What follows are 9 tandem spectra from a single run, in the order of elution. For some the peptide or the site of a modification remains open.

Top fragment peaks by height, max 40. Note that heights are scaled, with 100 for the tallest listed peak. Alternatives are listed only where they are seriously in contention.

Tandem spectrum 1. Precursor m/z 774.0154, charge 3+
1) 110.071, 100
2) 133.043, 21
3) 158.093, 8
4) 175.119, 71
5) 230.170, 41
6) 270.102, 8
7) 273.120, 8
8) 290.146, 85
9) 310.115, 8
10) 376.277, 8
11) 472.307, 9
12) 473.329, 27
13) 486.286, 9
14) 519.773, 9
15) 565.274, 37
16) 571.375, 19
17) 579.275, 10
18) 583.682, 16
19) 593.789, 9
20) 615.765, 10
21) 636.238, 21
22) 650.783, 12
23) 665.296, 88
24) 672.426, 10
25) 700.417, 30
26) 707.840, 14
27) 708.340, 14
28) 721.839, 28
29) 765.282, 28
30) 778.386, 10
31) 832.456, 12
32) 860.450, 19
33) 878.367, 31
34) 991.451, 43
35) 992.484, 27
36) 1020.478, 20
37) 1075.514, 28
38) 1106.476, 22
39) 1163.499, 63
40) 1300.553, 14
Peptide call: VNK[TMT6plex]EC[Carbamidomethyl]C[Carbamidomethyl]HGDLLEC[Carbamidomethyl]ADDR - 0.99
PTMs: a TMT 6/10/11-plex tag on K3, carbamidomethylation on C5, carbamidomethylation on C6 and carbamidomethylation on C13
Monoisotopic mass: 2319.0245 Da
Precursor neutral mass: 2319.024 Da
Fragment assignments:
Imm-H: 110.071
Imm-C(cam): 133.043
y1-NH3: 158.093
y1: 175.119
intact tag: 230.170
y2-NH3: 273.120
y2: 290.146
internal HGD: 310.115
internal NK[TMT6plex]: 472.307
b3: 571.375
b7 2+: 579.275
y5: 636.238
y11 2+: 650.783
b9 2+: 665.296
a4: 672.426
b4: 700.417
b10 2+: 721.839
y6: 765.282
b11 2+: 778.386
a5: 832.456
b5: 860.450
y7: 878.367
y8: 991.451
a6: 992.484
b6: 1020.478
y9: 1106.476
y10: 1163.499
y11: 1300.553

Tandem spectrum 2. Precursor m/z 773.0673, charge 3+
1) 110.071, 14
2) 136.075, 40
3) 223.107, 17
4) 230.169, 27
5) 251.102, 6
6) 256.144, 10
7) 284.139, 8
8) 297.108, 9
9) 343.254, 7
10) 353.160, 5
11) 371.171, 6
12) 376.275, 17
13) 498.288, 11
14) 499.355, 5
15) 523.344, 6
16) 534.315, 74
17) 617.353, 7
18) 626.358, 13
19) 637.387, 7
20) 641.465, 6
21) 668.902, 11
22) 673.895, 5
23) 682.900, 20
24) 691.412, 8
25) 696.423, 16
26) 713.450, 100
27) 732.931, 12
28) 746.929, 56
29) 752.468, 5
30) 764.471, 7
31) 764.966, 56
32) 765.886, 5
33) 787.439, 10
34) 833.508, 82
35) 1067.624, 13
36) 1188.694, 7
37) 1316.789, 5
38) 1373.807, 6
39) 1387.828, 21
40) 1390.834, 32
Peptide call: [TMT6plex]-DIK[TMT6plex]HDPSLQPWSASYD - 0.85
PTMs: a TMT 6/10/11-plex tag on the N-terminus and a TMT 6/10/11-plex tag on K3
Monoisotopic mass: 2316.1792 Da
Precursor neutral mass: 2316.180 Da
Termini: one end was not made by the enzyme
Fragment assignments:
Imm-H: 110.071
Imm-Y: 136.075
intact tag: 230.169
y2: 297.108
internal PWS-H2O: 353.160
internal PWS: 371.171
b5 2+: 534.315
b7-H2O 2+: 617.353
b7 2+: 626.358
b8-H2O 2+: 673.895
b8 2+: 682.900
b9 2+: 746.929
b5: 1067.624

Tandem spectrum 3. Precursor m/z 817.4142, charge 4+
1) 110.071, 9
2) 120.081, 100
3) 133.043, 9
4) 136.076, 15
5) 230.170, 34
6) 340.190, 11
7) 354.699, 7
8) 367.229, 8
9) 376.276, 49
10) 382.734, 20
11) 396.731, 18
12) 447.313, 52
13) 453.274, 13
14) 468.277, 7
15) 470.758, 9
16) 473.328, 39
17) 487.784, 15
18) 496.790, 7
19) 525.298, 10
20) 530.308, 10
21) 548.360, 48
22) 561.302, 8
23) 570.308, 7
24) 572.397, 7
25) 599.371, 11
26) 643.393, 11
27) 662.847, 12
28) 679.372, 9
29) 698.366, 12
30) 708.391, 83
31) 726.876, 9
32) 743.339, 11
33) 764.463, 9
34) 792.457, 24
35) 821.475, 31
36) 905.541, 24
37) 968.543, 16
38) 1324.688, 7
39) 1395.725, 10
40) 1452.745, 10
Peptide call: [TMT6plex]-HTGPGILSM[Oxidation]ANAGPNTN[Deamidated]GSQFFIC[Carbamidomethyl]TAK[TMT6plex] - 0.75; or [TMT6plex]-HTGPGILSM[Oxidation]ANAGPN[Deamidated]TNGSQFFIC[Carbamidomethyl]TAK[TMT6plex] - 0.15
The fragments leave the site open.
Precursor neutral mass: 3265.628 Da
Fragment assignments (first sequence):
Imm-H: 110.071
Imm-F: 120.081
Imm-C(cam): 133.043
intact tag: 230.170
b5 2+: 340.190
y4 2+: 354.699
b1: 367.229
y1: 376.276
b6 2+: 396.731
y2: 447.313
b7 2+: 453.274
b2: 468.277
b8-H2O 2+: 487.784
b8 2+: 496.790
b3: 525.298
y3: 548.360
b9-H2O 2+: 561.302
b9 2+: 570.308
b11 2+: 662.847
b5: 679.372
b12 2+: 698.366
y4: 708.391
b13 2+: 726.876
a6: 764.463
b6: 792.457
y5: 821.475
b7: 905.541
y6: 968.543
b11: 1324.688
b12: 1395.725
b13: 1452.745

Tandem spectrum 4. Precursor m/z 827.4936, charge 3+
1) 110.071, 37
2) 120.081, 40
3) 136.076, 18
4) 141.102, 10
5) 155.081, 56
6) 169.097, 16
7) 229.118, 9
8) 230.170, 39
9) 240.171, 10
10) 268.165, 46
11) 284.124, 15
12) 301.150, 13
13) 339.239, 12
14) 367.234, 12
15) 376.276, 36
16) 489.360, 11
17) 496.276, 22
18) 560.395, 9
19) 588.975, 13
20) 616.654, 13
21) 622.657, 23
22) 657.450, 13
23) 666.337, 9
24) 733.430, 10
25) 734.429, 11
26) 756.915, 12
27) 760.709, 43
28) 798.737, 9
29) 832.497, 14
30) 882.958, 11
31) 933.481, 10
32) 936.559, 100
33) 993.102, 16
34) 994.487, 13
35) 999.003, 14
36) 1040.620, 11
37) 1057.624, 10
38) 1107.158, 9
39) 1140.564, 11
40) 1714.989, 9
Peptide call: PGIVELPTLEELK[TMT6plex]VEEVK[TMT6plex] - 0.90
PTMs: a TMT 6/10/11-plex tag on K13 and a TMT 6/10/11-plex tag on K18
Monoisotopic mass: 2479.4555 Da
Precursor neutral mass: 2479.459 Da
Fragment assignments:
b2: 155.081
internal VE: 229.118
intact tag: 230.170
a3: 240.171
b3: 268.165
a4: 339.239
b4: 367.234
y1: 376.276
b5: 496.276
y4: 733.430
y5: 832.497
y12 2+: 936.559
y13 2+: 993.102
y14 2+: 1057.624
y15 2+: 1107.158

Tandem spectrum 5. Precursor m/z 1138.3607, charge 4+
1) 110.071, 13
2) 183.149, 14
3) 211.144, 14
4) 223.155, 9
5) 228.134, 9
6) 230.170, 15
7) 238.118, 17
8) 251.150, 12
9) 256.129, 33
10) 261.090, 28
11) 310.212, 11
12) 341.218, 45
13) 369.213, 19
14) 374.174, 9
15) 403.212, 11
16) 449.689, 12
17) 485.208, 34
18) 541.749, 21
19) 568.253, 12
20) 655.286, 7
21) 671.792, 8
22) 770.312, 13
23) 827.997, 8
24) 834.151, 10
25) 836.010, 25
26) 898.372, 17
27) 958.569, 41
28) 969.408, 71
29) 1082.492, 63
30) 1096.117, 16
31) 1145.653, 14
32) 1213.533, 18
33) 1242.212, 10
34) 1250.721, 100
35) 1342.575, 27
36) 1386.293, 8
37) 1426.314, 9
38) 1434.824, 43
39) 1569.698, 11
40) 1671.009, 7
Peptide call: HLEGMSDQAIMELNLPTGIPIVYELDQNLK[TMT6plex]PTK[TMT6plex]PMR - 0.99
PTMs: a TMT 6/10/11-plex tag on K30 and a TMT 6/10/11-plex tag on K33
Monoisotopic mass: 4549.4152 Da
Precursor neutral mass: 4549.414 Da
Fragment assignments:
Imm-H: 110.071
internal LP-CO: 183.149
internal LP: 211.144
a2: 223.155
internal LN: 228.134
intact tag: 230.170
internal PTG-H2O: 238.118
b2: 251.150
internal PTG: 256.129
internal ME: 261.090
internal PIV: 310.212
internal LNL: 341.218
internal LPTG: 369.213
internal IME: 374.174
y3: 403.212
b8 2+: 449.689
b9 2+: 485.208
b10 2+: 541.749
b5: 568.253
b6: 655.286
b12 2+: 671.792
b7: 770.312
y17 3+: 834.151
y10 2+: 836.010
b8: 898.372
y6: 958.569
b9: 969.408
b10: 1082.492
y14 2+: 1096.117
y15 2+: 1145.653
b11: 1213.533
y17-NH3 2+: 1242.212
y17 2+: 1250.721
b12: 1342.575
y20 2+: 1386.293
y21-NH3 2+: 1426.314
y21 2+: 1434.824
b14: 1569.698
y10: 1671.009

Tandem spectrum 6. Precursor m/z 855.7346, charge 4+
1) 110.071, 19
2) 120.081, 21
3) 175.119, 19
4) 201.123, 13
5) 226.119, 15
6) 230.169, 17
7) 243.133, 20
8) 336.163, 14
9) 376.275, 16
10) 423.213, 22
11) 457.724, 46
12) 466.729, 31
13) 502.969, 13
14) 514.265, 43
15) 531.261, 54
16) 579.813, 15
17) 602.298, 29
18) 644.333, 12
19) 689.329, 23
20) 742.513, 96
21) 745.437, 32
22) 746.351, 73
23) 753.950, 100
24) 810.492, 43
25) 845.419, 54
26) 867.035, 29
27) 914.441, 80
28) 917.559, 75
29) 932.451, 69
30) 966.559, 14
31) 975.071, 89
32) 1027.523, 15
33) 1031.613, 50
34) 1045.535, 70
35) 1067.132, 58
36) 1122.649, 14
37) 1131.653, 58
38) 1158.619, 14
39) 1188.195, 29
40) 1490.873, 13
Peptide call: [TMT6plex]-EGN[Deamidated]ASGVSLLEALDTILPPTRPTDK[TMT6plex]PLR - 0.95
PTMs: a TMT 6/10/11-plex tag on the N-terminus, deamidation on N3 and a TMT 6/10/11-plex tag on K25
Monoisotopic mass: 3418.9077 Da
Precursor neutral mass: 3418.909 Da
Fragment assignments:
y1: 175.119
internal SL: 201.123
intact tag: 230.169
internal LE: 243.133
y11 3+: 502.969
b3: 531.261
b4: 602.298
b5: 689.329
y4: 742.513
y11-NH3 2+: 745.437
b6: 746.351
y11 2+: 753.950
y12 2+: 810.492
b7: 845.419
y13 2+: 867.035
b8-H2O: 914.441
y14 2+: 917.559
b8: 932.451
y15-NH3 2+: 966.559
y15 2+: 975.071
b9-H2O: 1027.523
y16 2+: 1031.613
b9: 1045.535
y17 2+: 1067.132
y18-H2O 2+: 1122.649
y18 2+: 1131.653
b10: 1158.619
y19 2+: 1188.195

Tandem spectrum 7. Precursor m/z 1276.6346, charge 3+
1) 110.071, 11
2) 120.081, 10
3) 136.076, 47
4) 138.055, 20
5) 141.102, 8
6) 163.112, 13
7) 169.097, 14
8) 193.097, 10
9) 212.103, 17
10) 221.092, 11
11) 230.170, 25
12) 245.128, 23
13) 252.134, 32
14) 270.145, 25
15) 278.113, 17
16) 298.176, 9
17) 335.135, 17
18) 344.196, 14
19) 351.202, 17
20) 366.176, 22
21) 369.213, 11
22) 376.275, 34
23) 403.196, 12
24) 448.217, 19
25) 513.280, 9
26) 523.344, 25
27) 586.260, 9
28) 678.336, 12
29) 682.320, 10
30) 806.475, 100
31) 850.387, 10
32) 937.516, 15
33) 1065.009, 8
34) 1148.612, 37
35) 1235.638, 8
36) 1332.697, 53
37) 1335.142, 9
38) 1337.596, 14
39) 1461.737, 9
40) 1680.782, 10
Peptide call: IGYNPATVPFVPISGWHGDNMLEPSPNMPWFK[TMT6plex] - 0.90
PTMs: a TMT 6/10/11-plex tag on K32
Monoisotopic mass: 3826.8843 Da
Precursor neutral mass: 3826.882 Da
Fragment assignments:
Imm-H: 110.071
Imm-F: 120.081
Imm-Y: 136.076
internal PA-CO: 141.102
internal PA: 169.097
internal GY-CO: 193.097
internal NP: 212.103
internal GY: 221.092
intact tag: 230.170
internal PF: 245.128
internal PAT-H2O: 252.134
internal PAT: 270.145
internal YN: 278.113
internal TVP: 298.176
internal GYN: 335.135
internal VPF: 344.196
internal PATV: 369.213
y1: 376.275
b4: 448.217
y2: 523.344
internal PISGWH: 678.336
y4: 806.475
y5: 937.516
y16 2+: 1065.009
y7: 1148.612
y8: 1235.638
y9: 1332.697
y21 2+: 1335.142
y10: 1461.737

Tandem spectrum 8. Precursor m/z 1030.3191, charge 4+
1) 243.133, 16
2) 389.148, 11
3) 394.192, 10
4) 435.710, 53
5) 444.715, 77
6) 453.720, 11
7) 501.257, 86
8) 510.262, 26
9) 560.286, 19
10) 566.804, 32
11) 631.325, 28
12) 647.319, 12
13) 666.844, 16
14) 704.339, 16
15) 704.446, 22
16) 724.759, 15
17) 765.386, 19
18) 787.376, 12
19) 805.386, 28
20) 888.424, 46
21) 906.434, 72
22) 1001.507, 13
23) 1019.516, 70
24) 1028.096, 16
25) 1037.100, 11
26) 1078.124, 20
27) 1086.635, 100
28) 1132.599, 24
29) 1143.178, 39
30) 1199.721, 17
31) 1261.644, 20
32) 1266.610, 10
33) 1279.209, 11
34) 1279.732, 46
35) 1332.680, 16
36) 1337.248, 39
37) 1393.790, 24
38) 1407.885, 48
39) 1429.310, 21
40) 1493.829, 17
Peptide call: [TMT6plex]-DGSASGTTLLEALDC[Carbamidomethyl]ILPPTRPTDK[TMT6plex]PLRLPLQDV - 0.90
PTMs: a TMT 6/10/11-plex tag on the N-terminus, carbamidomethylation on C15 and a TMT 6/10/11-plex tag on K25
Monoisotopic mass: 4117.2499 Da
Precursor neutral mass: 4117.247 Da
Termini: one end was not made by the enzyme
Fragment assignments:
internal LE: 243.133
internal LDC[Carbamidomethyl]: 389.148
b4: 560.286
b5: 647.319
b6: 704.339
y10 2+: 704.446
y17 3+: 724.759
b7-H2O: 787.376
b7: 805.386
b8-H2O: 888.424
b8: 906.434
b9-H2O: 1001.507
b9: 1019.516
y17-NH3 2+: 1078.124
y17 2+: 1086.635
b10: 1132.599
y18 2+: 1143.178
y19 2+: 1199.721
b11: 1261.644
y20 2+: 1279.732
b12: 1332.680
y21 2+: 1337.248
y22 2+: 1393.790
y10: 1407.885
y23 2+: 1429.310
y24 2+: 1493.829

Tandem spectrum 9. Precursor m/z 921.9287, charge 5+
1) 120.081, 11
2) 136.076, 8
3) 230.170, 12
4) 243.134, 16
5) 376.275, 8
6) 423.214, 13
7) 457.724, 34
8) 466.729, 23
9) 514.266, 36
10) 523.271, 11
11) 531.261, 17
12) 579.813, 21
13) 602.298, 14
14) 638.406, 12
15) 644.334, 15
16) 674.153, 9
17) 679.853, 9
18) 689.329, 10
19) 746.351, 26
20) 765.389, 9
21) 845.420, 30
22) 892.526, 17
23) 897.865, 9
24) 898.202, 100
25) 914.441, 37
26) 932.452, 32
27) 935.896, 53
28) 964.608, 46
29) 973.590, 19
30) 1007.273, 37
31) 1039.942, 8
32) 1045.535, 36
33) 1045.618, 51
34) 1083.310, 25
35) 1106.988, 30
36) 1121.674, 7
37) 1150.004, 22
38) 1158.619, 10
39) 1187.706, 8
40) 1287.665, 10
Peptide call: [TMT6plex]-EGN[Deamidated]ASGVSLLEALDTILPPTRPTDK[TMT6plex]PLRLPLQDVYK[TMT6plex] - 0.95
PTMs: a TMT 6/10/11-plex tag on the N-terminus, deamidation on N3, a TMT 6/10/11-plex tag on K25 and a TMT 6/10/11-plex tag on K36
Monoisotopic mass: 4604.6038 Da
Precursor neutral mass: 4604.607 Da
Fragment assignments:
Imm-Y: 136.076
intact tag: 230.170
internal LE: 243.134
y1: 376.275
b3: 531.261
b4: 602.298
y3: 638.406
b5: 689.329
b6: 746.351
b7: 845.420
y19 3+: 898.202
b8-H2O: 914.441
b8: 932.452
y20 3+: 935.896
y12 2+: 964.608
y21 3+: 973.590
y22 3+: 1007.273
b9: 1045.535
y23 3+: 1045.618
y24 3+: 1083.310
y25 3+: 1106.988
y26 3+: 1150.004
b10: 1158.619
y27 3+: 1187.706
b11: 1287.665

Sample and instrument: Species sampled: Mus musculus. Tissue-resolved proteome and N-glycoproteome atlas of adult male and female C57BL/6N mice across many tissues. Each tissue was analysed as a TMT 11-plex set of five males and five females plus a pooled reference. Conditions of this sample: strain: C57BL/6N; sex: male and female mixed in TMT set. The digestion used trypsin. Tandem mass spectra were obtained on Orbitrap Exploris 240 by means of HCD fragmentation.